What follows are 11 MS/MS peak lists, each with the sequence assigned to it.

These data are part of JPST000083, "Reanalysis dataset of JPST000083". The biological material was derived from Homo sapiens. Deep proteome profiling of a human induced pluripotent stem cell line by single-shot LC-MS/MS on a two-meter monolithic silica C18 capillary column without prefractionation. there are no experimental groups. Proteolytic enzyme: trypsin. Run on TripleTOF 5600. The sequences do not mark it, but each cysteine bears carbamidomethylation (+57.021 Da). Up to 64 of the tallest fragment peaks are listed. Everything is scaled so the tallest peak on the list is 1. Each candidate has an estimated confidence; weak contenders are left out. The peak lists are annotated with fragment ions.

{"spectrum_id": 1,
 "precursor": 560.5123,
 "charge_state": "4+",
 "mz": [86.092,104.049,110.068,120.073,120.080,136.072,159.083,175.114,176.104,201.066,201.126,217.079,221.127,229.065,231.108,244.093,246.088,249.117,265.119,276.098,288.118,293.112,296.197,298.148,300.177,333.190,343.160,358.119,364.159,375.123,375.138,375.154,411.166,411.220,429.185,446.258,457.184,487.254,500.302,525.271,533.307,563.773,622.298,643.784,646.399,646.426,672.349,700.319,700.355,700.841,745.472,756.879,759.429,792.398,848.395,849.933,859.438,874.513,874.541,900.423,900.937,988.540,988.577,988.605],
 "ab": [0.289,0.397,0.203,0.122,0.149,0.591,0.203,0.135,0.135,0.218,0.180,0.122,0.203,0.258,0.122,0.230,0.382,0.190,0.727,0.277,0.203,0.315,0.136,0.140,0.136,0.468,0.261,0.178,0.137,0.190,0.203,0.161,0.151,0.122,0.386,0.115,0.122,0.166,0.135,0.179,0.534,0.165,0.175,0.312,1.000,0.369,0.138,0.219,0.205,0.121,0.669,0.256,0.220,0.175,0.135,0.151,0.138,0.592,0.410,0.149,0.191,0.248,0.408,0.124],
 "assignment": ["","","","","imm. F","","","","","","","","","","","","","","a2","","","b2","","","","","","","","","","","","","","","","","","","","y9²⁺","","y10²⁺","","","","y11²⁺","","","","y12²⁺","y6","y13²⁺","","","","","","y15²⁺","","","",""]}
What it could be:
- YEFTDALLCHDDELEGRR (prob. 0.90)
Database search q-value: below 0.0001; Measured neutral mass: 2238.020 Da

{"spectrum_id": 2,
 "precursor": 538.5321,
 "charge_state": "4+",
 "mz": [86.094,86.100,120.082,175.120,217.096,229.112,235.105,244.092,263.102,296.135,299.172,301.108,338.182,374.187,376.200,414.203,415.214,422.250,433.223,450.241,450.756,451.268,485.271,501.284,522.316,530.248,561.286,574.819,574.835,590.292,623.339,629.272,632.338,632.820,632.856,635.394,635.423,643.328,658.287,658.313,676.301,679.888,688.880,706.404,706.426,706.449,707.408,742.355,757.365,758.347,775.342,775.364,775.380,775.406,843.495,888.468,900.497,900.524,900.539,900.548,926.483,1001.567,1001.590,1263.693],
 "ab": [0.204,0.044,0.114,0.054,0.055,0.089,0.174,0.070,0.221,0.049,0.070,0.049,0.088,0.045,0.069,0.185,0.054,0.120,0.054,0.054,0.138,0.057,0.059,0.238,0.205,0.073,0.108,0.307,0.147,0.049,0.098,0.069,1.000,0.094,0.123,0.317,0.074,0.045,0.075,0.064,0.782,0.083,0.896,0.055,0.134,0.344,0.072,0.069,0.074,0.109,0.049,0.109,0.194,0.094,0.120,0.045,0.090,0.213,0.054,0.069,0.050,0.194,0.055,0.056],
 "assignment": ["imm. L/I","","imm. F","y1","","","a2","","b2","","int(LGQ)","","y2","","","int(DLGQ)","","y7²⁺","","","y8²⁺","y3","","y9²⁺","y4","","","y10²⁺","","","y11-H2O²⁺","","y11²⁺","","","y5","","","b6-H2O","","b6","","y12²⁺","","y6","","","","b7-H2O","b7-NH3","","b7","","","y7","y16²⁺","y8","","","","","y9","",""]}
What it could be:
- FDLGQDVIDFTGHALALYR (prob. 0.99)
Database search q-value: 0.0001; Measured neutral mass: 2150.099 Da

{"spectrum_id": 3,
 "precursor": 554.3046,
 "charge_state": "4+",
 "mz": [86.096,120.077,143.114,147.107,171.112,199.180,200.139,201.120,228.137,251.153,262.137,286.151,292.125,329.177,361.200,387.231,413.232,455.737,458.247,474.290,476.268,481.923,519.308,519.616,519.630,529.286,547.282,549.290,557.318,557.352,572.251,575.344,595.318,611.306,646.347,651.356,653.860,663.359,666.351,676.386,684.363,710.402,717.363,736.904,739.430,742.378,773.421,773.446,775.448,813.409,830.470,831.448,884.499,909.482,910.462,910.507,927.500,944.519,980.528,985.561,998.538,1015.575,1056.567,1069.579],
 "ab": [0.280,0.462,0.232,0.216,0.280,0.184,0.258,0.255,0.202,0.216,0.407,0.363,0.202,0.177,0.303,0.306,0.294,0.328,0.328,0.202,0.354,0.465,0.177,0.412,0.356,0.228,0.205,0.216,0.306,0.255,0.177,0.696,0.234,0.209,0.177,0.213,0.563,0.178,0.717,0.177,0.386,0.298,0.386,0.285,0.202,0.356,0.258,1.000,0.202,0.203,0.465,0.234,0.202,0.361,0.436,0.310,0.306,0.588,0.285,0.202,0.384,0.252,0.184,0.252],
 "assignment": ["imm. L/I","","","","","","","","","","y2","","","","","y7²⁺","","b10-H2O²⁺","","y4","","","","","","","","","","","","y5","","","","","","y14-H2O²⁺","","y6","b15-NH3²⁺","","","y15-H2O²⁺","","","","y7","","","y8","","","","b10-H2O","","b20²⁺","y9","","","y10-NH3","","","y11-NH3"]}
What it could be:
- AAADPKVAFGSLAANGPTTLVDK (prob. 0.90)
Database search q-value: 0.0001; Measured neutral mass: 2213.189 Da

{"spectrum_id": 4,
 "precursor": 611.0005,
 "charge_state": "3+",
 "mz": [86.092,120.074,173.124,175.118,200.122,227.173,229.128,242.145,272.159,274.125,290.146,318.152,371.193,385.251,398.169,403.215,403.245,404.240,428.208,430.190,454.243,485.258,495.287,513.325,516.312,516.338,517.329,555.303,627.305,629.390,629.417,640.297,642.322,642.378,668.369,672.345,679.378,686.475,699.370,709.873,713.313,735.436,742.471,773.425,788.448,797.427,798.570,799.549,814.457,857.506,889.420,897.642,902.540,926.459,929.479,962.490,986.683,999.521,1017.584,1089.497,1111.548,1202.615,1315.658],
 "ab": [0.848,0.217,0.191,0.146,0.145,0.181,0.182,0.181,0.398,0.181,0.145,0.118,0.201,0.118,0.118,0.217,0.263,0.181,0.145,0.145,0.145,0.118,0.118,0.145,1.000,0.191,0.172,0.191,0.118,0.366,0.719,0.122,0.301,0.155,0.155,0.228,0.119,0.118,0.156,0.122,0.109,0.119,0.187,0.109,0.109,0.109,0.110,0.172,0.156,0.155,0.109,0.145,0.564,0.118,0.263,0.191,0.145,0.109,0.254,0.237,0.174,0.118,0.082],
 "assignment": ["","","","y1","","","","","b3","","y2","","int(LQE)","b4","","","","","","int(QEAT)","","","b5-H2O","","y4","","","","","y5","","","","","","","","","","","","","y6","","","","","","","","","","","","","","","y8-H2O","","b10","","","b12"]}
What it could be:
- SALLQEATDCLILLDR (prob. 0.90)
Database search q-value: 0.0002; Measured neutral mass: 1829.980 Da

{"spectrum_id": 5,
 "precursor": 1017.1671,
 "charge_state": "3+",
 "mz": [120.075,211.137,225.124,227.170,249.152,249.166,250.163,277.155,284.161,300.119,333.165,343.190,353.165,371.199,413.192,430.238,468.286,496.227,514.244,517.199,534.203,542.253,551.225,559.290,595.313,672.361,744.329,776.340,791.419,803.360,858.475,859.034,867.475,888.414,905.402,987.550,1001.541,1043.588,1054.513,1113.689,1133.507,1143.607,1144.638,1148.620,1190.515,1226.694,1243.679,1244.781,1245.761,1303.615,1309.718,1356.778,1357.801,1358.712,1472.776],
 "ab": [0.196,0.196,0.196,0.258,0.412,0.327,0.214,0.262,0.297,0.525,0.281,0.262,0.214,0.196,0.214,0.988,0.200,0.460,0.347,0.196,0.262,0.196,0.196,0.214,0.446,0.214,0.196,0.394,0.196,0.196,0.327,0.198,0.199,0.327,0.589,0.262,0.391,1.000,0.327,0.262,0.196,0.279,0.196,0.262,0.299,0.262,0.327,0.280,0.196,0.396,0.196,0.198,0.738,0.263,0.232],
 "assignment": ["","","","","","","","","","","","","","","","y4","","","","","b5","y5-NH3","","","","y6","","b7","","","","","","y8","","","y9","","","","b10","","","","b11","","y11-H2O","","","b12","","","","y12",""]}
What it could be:
- [Gln->pyro-Glu]-QHNGNLEEIDGLLDCPIFLTDLEPGEK (prob. 0.90)
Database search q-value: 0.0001; Measured neutral mass: 3048.479 Da

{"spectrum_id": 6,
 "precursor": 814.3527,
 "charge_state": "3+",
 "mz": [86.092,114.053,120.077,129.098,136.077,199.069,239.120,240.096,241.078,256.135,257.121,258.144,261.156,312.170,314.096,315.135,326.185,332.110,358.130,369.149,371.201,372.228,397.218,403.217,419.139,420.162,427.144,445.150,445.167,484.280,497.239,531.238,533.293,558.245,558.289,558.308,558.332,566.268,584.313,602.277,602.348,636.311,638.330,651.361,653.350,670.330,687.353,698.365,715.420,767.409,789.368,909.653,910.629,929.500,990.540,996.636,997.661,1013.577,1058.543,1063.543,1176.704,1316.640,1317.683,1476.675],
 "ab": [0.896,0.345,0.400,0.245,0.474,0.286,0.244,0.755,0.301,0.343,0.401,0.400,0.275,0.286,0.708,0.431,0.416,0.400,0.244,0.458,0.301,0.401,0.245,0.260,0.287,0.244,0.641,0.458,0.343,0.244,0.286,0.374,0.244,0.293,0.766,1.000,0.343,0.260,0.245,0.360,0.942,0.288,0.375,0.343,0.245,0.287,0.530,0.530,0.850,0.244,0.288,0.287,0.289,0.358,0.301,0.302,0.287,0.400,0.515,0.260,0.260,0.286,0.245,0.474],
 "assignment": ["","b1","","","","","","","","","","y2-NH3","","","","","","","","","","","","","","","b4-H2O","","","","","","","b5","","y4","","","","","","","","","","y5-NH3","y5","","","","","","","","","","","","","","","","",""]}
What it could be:
- [Acetyl]-ADTDLFMECEEEELEPWQK (prob. 0.90)
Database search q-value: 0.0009; Measured neutral mass: 2440.036 Da

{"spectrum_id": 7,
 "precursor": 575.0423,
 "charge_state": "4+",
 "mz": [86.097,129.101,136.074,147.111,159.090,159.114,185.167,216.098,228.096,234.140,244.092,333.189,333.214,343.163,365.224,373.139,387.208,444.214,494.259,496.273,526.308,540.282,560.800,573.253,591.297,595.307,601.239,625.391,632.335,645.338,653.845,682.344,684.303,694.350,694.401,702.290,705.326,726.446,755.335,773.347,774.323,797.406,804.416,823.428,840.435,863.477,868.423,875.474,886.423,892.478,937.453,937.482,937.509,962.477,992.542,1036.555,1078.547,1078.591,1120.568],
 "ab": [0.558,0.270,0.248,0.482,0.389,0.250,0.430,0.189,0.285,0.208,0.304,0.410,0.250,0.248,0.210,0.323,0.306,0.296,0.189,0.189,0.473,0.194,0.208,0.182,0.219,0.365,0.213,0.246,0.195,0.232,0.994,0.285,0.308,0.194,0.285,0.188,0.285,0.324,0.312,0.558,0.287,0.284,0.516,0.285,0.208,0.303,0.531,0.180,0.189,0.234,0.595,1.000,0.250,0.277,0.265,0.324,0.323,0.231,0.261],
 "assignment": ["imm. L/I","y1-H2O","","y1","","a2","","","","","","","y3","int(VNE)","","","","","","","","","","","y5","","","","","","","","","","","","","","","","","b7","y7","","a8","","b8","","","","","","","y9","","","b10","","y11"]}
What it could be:
- SVDNRPQAPLVSASAVNEEVSK (prob. 0.90)
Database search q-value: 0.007; Measured neutral mass: 2296.140 Da

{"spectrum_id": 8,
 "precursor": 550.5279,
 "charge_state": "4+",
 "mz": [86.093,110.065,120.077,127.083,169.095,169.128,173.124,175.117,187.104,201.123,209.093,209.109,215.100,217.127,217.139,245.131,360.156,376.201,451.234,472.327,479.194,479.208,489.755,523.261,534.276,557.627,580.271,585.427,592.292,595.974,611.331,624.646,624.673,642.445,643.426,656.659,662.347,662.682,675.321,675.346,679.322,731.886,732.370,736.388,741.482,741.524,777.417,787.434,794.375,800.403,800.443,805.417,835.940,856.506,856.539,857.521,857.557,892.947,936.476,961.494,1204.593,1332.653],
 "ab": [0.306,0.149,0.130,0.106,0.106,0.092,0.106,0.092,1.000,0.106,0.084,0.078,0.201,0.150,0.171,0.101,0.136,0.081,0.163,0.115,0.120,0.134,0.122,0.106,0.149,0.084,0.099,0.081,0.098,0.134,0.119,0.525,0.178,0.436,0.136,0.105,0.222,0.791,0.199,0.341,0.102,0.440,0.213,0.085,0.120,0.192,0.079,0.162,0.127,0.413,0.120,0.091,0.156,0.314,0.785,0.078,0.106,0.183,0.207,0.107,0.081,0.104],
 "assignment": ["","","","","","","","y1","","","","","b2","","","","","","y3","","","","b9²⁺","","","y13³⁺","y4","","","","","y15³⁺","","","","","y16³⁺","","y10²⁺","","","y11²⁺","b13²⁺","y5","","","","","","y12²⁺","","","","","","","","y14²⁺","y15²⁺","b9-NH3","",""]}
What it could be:
- DVLSNAHIQNELEREFER (prob. 0.99)
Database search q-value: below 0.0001; Measured neutral mass: 2198.082 Da

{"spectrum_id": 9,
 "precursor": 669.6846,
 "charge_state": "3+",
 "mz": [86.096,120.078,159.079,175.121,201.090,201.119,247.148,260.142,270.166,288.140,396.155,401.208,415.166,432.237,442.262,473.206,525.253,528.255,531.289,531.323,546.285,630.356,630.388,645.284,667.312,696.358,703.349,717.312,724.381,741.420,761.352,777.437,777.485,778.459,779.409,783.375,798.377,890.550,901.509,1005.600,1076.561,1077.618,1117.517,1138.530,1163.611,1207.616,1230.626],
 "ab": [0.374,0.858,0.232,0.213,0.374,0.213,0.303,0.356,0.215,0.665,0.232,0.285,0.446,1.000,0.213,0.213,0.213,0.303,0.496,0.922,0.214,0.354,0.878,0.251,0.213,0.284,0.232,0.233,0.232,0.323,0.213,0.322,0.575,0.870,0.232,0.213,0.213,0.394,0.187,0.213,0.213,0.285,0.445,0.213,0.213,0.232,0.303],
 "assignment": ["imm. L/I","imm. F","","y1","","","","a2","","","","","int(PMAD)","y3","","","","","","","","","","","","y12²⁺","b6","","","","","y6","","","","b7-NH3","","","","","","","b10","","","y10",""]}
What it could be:
- TWITNSPMADLFVVWAR (prob. 0.90)
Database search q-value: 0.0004; Measured neutral mass: 2006.032 Da

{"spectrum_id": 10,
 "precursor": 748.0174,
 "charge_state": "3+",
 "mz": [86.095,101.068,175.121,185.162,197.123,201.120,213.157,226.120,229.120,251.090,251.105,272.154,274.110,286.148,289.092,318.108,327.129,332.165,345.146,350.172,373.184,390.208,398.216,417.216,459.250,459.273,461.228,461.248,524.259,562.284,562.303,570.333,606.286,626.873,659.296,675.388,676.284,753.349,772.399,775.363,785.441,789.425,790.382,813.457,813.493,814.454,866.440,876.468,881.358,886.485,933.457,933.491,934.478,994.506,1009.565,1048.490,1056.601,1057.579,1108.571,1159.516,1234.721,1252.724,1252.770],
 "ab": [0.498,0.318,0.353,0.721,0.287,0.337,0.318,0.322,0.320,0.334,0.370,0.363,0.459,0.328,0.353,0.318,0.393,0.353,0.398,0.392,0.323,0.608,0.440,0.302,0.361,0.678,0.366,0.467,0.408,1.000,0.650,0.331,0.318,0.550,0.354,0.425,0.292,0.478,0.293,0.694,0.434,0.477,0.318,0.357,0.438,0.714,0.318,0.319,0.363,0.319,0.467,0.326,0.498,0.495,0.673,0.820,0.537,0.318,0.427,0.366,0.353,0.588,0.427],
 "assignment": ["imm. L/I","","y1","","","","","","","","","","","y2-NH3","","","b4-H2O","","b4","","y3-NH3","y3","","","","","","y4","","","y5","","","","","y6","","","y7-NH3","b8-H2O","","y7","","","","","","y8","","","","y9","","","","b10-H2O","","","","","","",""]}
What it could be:
- AGDTVSYVICQDGSNLTASQR (prob. 0.99)
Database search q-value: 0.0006; Measured neutral mass: 2241.030 Da

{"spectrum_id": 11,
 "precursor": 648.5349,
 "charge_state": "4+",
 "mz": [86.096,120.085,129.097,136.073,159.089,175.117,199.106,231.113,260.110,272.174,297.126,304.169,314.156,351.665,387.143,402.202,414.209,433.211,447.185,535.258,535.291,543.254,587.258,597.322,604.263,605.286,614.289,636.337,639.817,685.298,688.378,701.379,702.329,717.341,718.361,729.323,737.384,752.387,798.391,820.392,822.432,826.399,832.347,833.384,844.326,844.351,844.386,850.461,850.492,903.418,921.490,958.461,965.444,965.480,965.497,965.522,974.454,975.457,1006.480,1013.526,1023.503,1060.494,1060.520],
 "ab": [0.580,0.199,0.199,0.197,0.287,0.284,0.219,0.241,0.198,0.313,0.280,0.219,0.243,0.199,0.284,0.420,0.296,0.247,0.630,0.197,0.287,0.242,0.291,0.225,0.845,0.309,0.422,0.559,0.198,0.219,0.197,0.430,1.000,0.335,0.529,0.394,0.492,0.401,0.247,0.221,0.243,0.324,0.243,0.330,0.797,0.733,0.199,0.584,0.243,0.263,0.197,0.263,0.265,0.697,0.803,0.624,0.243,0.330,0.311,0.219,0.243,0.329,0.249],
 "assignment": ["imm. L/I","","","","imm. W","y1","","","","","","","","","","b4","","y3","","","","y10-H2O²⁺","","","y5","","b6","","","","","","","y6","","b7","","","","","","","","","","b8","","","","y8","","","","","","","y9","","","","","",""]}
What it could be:
- RSASPDDDLGSSNWEAADLGNEER (prob. 0.90)
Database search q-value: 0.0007; Measured neutral mass: 2590.110 Da